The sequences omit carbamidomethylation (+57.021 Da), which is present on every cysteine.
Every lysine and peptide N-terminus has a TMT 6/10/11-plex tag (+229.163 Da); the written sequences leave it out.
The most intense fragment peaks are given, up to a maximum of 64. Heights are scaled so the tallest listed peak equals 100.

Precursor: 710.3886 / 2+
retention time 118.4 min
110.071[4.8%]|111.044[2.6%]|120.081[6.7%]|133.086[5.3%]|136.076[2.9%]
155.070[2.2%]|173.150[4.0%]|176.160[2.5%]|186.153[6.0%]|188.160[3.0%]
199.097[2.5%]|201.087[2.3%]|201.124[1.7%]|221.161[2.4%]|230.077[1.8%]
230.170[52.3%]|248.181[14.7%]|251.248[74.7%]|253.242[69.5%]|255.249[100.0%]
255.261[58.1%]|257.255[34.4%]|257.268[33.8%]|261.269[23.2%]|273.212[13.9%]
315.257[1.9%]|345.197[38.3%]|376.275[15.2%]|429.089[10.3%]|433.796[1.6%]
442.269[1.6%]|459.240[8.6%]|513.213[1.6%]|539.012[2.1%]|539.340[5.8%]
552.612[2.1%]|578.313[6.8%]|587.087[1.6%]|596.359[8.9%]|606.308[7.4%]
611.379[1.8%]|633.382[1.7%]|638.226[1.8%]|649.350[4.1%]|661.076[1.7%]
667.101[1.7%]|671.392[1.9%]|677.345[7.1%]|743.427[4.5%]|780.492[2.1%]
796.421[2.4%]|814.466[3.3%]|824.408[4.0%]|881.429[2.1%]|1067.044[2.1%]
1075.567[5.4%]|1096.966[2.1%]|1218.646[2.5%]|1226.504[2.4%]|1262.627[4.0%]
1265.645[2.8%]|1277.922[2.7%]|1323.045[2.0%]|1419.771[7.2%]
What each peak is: 376.28 (y1 +K); 539.34 (y2 +Y); 596.36 (y3 +G); 743.43 (y4 +F); 814.47 (y5 +A); 1075.57 (y7 +NF); 345.20 (b1 +N(deam)); 459.24 (b2 +N); 606.31 (b3 +F); 677.35 (b4 +A); 824.41 (b5 +F); 881.43 (b6 +G); 578.31 (a3); 649.35 (a4); 796.42 (a5); 1419.77 (precursor); 120.08 (immonium F); 136.08 (immonium Y); 230.17 (cleaved tag)
Best candidate: N(deam)NFAFGYK (99%)
Mods: deamidation on N1
Chemical formula: C62[13C]8H100N12[15N]2O17
Calculated mass: 1418.7600 Da
Share of listed intensity explained: 27%
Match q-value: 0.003
Source protein: Non-selective voltage-gated ion channel VDAC3 (A0A3Q2EEF7)
Species: Cyprinodon variegatus
Order not shown by the fragments: none

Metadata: Biological source: Cyprinodon variegatus. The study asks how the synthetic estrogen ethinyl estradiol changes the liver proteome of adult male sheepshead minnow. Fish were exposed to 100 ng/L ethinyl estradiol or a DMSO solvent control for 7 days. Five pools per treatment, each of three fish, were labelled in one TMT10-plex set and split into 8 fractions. Sample details: run type: fraction series; material: liver; sex: male; TMT mix: 5 ethinyl estradiol 100 ng/L pools and 5 solvent control (DMSO) pools; time: 7 days exposure. Enzyme used for proteolysis: trypsin. Mass spectrometer: LTQ Orbitrap Elite.